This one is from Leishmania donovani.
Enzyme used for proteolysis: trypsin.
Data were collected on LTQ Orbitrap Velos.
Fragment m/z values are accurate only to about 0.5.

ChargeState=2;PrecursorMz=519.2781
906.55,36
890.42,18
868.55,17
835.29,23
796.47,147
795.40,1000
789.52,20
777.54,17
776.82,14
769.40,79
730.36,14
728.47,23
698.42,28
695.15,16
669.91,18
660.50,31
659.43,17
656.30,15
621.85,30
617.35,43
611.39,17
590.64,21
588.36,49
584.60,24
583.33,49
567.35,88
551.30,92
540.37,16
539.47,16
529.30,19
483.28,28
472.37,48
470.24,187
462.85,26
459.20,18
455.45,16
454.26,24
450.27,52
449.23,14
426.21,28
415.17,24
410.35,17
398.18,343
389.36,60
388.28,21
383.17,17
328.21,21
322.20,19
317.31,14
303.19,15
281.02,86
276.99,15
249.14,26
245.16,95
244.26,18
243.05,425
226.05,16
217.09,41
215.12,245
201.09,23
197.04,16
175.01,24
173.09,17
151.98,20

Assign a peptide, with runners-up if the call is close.
LEPFTFQR
How sure: 99%

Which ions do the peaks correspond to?
795.40  y6
243.05  b2
398.18  y6^2
215.12  a2
470.24  b4-17
796.47  y6 iso1
551.30  y4
450.27  y3
588.36  b5
906.55  y7-18
698.42  y5
462.85  y7^2
175.01  y1

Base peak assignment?
What appears at m/z 795.40 is y6, namely the last 6 residues (PFTFQR), charge 1+.

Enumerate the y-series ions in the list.
y1, y3, y4, y5, y6 and y7.

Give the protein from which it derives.
Alcohol dehydrogenase GroES-like domain family protein (CGC20_18380, A0A3Q8IEG7), residues 17 to 24.

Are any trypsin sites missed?
None were missed.